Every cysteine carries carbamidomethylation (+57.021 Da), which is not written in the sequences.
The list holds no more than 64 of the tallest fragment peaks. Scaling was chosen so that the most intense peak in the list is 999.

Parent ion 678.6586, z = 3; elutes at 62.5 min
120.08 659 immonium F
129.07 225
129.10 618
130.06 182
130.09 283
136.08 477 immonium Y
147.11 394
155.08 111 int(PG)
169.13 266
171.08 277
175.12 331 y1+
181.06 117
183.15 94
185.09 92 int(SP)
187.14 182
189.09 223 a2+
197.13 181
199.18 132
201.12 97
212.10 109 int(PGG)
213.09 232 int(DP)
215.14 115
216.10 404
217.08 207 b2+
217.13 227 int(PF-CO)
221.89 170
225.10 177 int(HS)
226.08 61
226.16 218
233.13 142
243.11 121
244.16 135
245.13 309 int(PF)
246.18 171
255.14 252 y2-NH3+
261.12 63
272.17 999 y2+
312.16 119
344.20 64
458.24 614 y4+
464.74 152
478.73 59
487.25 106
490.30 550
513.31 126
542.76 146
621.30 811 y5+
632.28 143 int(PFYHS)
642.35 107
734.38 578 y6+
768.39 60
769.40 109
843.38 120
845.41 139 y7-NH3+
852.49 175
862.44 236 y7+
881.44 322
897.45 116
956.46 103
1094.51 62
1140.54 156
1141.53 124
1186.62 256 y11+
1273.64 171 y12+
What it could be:
- TDPFYHSPGGLQLYGEPR (prob. 0.99)
Chemical formula: C93H132N24O28
Calculated mass: 2032.9643 Da
Source protein: A kinase anchor protein 9 (Akap9, E9QQ10)
Residues: 3682-3699
Observed mass: 2032.954 Da

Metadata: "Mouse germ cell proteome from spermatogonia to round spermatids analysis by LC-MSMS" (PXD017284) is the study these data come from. This one is from Mus musculus. The sample: material: male germ cells; fraction: fraction 3. The protease here was trypsin. The fragmentation method was HCD, and the measurements were made on Q Exactive HF.